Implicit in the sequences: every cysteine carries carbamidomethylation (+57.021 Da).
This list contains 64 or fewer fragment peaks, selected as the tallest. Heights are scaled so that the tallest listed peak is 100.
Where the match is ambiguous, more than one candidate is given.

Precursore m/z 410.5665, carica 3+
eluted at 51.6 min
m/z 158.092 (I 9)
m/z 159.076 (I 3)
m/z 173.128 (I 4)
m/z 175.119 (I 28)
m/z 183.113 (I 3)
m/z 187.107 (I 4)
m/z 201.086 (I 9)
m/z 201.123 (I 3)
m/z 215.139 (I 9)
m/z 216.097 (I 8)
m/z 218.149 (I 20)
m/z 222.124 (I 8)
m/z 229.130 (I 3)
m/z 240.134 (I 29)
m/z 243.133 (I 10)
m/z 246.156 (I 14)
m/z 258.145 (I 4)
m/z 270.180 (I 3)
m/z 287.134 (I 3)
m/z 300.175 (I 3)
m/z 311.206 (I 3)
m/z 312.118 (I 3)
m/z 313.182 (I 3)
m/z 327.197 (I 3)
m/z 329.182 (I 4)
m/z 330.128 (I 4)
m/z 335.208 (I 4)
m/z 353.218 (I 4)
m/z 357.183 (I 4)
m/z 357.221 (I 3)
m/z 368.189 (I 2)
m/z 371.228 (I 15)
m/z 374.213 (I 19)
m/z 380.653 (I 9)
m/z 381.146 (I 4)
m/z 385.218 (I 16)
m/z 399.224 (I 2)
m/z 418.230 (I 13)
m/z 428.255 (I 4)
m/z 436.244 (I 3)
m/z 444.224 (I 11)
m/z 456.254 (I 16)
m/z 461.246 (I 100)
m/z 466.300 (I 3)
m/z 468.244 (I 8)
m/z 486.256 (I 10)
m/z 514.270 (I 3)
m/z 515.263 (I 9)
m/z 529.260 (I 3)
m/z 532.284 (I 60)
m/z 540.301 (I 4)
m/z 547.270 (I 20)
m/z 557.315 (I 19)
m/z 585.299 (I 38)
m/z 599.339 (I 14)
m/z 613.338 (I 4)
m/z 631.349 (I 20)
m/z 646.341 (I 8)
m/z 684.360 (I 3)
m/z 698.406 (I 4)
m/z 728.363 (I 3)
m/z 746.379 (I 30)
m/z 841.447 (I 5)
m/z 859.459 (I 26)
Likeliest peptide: IEKLDVASQAR
Posterior probability: 99%
Elemental formula: C52H92N16O18; Monoisotopic mass: 1228.6776 Da; Precursor error: +0.1 ppm; Backbone bonds with an ion: 9 of 10; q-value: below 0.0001
Peak identities:
m/z 158.092 (I 9) <y1-NH3>
m/z 159.076 (I 3) <internal AS>
m/z 173.128 (I 4) <none>
m/z 175.119 (I 28) <y1>
m/z 183.113 (I 3) <none>
m/z 187.107 (I 4) <none>
m/z 201.086 (I 9) <none>
m/z 201.123 (I 3) <none>
m/z 215.139 (I 9) <a2>
m/z 216.097 (I 8) <internal SQ>
m/z 218.149 (I 20) <none>
m/z 222.124 (I 8) <y4-H2O++>
m/z 229.130 (I 3) <y2-NH3>
m/z 240.134 (I 29) <internal EK-H2O>
m/z 243.133 (I 10) <b2>
m/z 246.156 (I 14) <y2>
m/z 258.145 (I 4) <internal EK>
m/z 270.180 (I 3) <none>
m/z 287.134 (I 3) <internal ASQ>
m/z 300.175 (I 3) <b5++>
m/z 311.206 (I 3) <none>
m/z 312.118 (I 3) <none>
m/z 313.182 (I 3) <none>
m/z 327.197 (I 3) <none>
m/z 329.182 (I 4) <none>
m/z 330.128 (I 4) <none>
m/z 335.208 (I 4) <none>
m/z 353.218 (I 4) <b3-H2O>
m/z 357.183 (I 4) <y3-NH3>
m/z 357.221 (I 3) <none>
m/z 368.189 (I 2) <none>
m/z 371.228 (I 15) <b3>
m/z 374.213 (I 19) <y3>
m/z 380.653 (I 9) <none>
m/z 381.146 (I 4) <none>
m/z 385.218 (I 16) <none>
m/z 399.224 (I 2) <internal LDVA>
m/z 418.230 (I 13) <none>
m/z 428.255 (I 4) <none>
m/z 436.244 (I 3) <none>
m/z 444.224 (I 11) <y4-NH3>
m/z 456.254 (I 16) <none>
m/z 461.246 (I 100) <y4>
m/z 466.300 (I 3) <b4-H2O>
m/z 468.244 (I 8) <none>
m/z 486.256 (I 10) <internal EKLD>
m/z 514.270 (I 3) <y5-H2O>
m/z 515.263 (I 9) <none>
m/z 529.260 (I 3) <none>
m/z 532.284 (I 60) <y5>
m/z 540.301 (I 4) <none>
m/z 547.270 (I 20) <none>
m/z 557.315 (I 19) <none>
m/z 585.299 (I 38) <none>
m/z 599.339 (I 14) <b5>
m/z 613.338 (I 4) <y6-H2O>
m/z 631.349 (I 20) <y6>
m/z 646.341 (I 8) <none>
m/z 684.360 (I 3) <none>
m/z 698.406 (I 4) <b6>
m/z 728.363 (I 3) <y7-H2O>
m/z 746.379 (I 30) <y7>
m/z 841.447 (I 5) <y8-H2O>
m/z 859.459 (I 26) <y8>

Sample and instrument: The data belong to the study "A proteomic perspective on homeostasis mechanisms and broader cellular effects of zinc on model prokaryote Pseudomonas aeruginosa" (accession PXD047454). Sample species: Pseudomonas aeruginosa PAO1. Experimental condition: material: cells; medium: M9 minimal medium; time: 16 h (mid-log phase). The digesting enzyme was trypsin. Acquisition was done on Q Exactive.